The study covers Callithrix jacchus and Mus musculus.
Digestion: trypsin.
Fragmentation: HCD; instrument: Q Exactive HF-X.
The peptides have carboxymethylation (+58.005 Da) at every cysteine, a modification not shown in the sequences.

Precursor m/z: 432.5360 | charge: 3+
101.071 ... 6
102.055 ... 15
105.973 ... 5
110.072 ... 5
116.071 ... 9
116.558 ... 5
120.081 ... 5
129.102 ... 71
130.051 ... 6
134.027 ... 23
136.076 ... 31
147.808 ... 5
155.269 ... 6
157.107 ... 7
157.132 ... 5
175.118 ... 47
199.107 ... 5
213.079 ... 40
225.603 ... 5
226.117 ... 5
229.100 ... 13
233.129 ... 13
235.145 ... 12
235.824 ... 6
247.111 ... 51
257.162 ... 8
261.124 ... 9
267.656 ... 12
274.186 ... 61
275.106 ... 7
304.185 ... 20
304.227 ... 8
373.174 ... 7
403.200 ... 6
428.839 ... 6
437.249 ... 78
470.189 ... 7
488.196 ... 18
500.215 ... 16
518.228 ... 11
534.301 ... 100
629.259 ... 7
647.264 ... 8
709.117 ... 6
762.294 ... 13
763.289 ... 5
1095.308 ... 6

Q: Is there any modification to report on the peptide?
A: None to report.

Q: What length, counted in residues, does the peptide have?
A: It contains 10 residues.

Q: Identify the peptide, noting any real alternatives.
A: CLKDEDPYVR (confidence 0.99)

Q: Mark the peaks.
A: 534.301 (y4); 437.249 (y3); 274.186 (y2); 247.111 (a2); 175.118 (y1); 136.076 (Imm-Y); 134.027 (a1); 488.196 (int KDED); 500.215 (b4-18); 102.055 (Imm-E); 762.294 (b6); 233.129 (int PY-28); 267.656 (y4^2+); 518.228 (b4); 261.124 (int PY); 257.162 (y2-17); 647.264 (b5); 275.106 (b2); 629.259 (b5-18); 157.107 (y1-18); 373.174 (int KDE); 403.200 (b3)

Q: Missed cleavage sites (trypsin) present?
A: 1; cleavage was missed after K3.

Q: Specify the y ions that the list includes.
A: y1, y2, y3 and y4.

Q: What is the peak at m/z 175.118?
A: That's y1 at m/z 175.118, in other words the last residue (R), charge 1+.

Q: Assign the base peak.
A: mz=534.301; ion=y4; description=the last 4 residues (PYVR), charge 1+